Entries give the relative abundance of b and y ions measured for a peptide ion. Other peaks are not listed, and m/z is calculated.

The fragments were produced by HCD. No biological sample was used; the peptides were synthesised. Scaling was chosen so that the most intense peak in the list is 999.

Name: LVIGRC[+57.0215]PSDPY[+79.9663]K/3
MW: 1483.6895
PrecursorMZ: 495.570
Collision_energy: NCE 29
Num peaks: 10
147.113 30 y1
213.160 160 b2
390.142 40 y2
487.195 450 y3
551.723 20 y8++
580.234 240 y9++
602.222 20 y4
636.776 999 y10++
686.310 150 y11++
946.338 10 y7

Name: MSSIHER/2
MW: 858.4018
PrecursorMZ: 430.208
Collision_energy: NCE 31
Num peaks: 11
175.119 190 y1
219.080 130 b2
277.656 60 y4++
304.162 110 y2
306.112 40 b3
321.172 140 y5++
364.688 270 y6++
441.220 440 y3
554.305 180 y4
641.337 609 y5
728.369 999 y6

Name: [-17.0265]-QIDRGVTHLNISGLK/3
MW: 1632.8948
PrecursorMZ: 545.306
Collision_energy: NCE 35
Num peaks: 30
147.113 480 y1
225.123 30 b2
248.629 20 b4++
260.197 90 y2
317.218 100 y3
340.150 10 b3
377.198 80 b7++
404.250 240 y4
441.264 160 y8++
445.728 549 b8++
491.788 40 y9++
496.251 50 b4
502.270 230 b9++
517.334 110 y5
553.273 110 b5
559.291 999 b10++
569.833 30 y11++
615.833 170 b11++
631.377 450 y6
652.341 240 b6
659.349 80 b12++
687.860 350 b13++
744.461 390 y7
753.389 549 b7
881.520 50 y8
890.448 210 b8
982.568 20 y9
1003.532 60 b9
1117.575 20 b10
1374.712 10 b13